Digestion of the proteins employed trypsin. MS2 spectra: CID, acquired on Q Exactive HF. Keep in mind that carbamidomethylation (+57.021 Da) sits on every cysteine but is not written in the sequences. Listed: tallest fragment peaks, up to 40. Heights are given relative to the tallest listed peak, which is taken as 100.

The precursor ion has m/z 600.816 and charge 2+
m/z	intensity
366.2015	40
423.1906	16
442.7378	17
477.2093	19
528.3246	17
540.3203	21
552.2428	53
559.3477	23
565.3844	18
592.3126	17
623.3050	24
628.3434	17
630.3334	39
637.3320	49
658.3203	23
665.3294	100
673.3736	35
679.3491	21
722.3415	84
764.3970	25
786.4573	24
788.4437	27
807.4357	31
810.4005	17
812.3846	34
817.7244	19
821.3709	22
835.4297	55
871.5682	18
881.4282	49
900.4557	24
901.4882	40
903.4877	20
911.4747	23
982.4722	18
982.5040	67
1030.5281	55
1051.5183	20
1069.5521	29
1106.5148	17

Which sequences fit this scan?
AVEDIHGLFSL, probability 99%

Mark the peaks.
366.2015: y3
592.3126: prec-NH3 2+
637.3320: a6
665.3294: b6
673.3736: y6
722.3415: b7
786.4573: y7
807.4357: a8
835.4297: b8
901.4882: y8
982.5040: b9
1030.5281: y9
1051.5183: b10-H2O
1069.5521: b10

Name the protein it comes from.
Eukaryotic translation initiation factor 3 subunit A (Eif3a, P23116), residues 252 to 262.

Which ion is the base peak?
m/z: 665.3294 | Ion: b6 | Description: the first 6 residues (AVEDIH), charge 1+